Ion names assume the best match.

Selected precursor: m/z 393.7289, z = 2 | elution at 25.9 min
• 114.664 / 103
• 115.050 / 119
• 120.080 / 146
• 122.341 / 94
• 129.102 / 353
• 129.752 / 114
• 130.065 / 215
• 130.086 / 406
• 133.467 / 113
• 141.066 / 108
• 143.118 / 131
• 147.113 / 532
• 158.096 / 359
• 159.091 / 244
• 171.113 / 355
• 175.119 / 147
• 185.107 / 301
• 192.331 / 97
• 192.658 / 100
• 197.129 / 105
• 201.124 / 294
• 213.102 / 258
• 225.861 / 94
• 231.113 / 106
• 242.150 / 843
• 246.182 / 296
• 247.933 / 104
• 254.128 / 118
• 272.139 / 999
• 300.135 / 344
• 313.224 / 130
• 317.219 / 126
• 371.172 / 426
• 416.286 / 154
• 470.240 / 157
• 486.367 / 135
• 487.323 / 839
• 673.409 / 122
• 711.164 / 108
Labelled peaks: y1-18 (129.102) | y1-17 (130.086) | int AV-28 (143.118) | y1 (147.113) | immonium W (159.091) | int AV (171.113) | int AVA (242.150) | y2 (246.182) | a2 (272.139) | b2 (300.135) | y3 (317.219) | b3 (371.172) | y4 (416.286) | b4 (470.240) | y5 (487.323) | y6 (673.409)
Best candidate: (+26.02)-SWAVAVK (probable, 90%)
Theoretical neutral mass: 785.4436 Da; Intensity explained: 65%; Bonds covered: 6 of 6; Precursor neutral mass: 785.443 Da; Order not shown by the fragments: none

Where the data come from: Digestion enzyme: trypsin. Instrument = Q Exactive.